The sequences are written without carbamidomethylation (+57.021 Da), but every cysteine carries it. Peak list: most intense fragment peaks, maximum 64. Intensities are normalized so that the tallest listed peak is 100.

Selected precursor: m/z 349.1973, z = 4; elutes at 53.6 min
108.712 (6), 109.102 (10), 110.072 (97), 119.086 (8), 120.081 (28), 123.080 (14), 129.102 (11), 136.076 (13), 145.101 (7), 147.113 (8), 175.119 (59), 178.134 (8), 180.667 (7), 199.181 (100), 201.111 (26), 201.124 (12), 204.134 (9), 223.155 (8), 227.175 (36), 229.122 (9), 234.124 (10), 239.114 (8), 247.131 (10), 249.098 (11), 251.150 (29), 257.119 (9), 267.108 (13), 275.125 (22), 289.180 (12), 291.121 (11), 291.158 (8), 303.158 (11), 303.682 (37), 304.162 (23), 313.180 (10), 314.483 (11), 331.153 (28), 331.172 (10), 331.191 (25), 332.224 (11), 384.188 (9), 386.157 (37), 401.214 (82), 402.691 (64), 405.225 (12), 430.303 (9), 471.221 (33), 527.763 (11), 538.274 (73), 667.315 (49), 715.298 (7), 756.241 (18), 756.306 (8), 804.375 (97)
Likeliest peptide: LILLHHEHPER [99%]
PTMs: none; Elemental formula: C63H100N20O16; Monoisotopic mass: 1392.7626 Da; Mass error: -1.8 ppm; Explained intensity: 67%; Bond coverage: 9 of 10; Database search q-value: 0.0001; Source protein: AT-rich interactive domain-containing protein 1B (ARID1B, Q8NFD5); Location: 2048-2058
Assigned peaks:
* 175.119 = y1
* 304.162 = y2
* 401.214 = y3
* 201.111 = y3^2
* 538.274 = y4
* 667.315 = y5
* 804.375 = y6
* 402.691 = y6^2
* 471.221 = y7^2
* 314.483 = y7^3
* 527.763 = y8^2
* 227.175 = b2
* 384.188 = y3-17
* 199.181 = a2
* 223.155 = int LH-28
* 239.114 = int HE-28
* 247.131 = int HH-28
* 249.098 = int HE-18
* 251.150 = int LH
* 267.108 = int HE
* 275.125 = int HH
* 110.072 = imm. H

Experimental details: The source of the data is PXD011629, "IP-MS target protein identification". Sample details: material: SDS-PAGE gel band of immunoprecipitate; treatment: immunoprecipitation with monoclonal antibody; extract: antibody pull-down, in-gel digest. enzyme=trypsin. For these spectra the fragmentation method was HCD.